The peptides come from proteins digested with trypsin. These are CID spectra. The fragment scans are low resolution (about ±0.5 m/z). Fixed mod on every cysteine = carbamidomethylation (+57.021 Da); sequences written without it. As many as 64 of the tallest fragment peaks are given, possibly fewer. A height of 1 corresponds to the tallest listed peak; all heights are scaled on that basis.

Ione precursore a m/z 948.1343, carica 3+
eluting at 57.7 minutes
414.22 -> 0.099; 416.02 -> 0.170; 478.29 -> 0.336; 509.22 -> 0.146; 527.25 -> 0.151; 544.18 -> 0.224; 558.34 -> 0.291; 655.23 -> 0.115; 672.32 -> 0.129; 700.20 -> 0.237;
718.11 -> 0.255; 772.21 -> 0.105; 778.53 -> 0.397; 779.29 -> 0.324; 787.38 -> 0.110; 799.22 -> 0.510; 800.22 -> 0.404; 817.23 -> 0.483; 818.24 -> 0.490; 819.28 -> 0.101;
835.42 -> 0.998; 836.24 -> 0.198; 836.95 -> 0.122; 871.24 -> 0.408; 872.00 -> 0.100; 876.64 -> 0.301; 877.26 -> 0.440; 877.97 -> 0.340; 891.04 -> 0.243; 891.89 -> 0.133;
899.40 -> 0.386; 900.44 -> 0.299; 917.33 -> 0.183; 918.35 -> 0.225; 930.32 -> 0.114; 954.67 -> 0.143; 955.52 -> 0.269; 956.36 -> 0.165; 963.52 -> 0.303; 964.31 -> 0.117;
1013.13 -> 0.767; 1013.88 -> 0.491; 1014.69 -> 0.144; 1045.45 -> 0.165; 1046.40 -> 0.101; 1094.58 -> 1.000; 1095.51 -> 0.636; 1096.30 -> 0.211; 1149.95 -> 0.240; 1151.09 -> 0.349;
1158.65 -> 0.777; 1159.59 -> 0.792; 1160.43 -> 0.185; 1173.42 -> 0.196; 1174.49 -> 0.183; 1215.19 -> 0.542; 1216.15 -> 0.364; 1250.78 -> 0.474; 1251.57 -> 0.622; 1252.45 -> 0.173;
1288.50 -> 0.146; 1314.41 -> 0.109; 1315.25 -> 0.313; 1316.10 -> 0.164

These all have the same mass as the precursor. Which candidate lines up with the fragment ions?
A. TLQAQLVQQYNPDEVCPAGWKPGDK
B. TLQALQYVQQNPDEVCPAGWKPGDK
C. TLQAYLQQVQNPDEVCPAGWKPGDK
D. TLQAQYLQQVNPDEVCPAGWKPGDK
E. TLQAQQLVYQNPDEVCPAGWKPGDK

TLQALQYVQQNPDEVCPAGWKPGDK (B). The number of matched b and y ions is 19 for A, 24 for B, 18 for C, 17 for D and 17 for E.

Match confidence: 99%
Ion assignments: y19++ = 1094.58, y15++ = 835.42, y20++ = 1158.65, y18++ = 1013.13, y21++ = 1215.19, b7 = 818.24, y22++ = 1250.78, y14++ = 778.53, y16++ = 899.40, y9++ = 478.29, y17++ = 963.52, y10++ = 558.34, y9 = 955.52, y5 = 544.18, b8 = 917.33, y4 = 416.02, y9 M+1 = 956.36, b9 = 1045.45, b5 or y5-NH3 = 527.25, b5-H2O = 509.22, y12++ = 672.32, b6 = 655.23, y7 = 787.38, b7 M+1 = 819.28, b9 M+1 = 1046.40, b4 = 414.22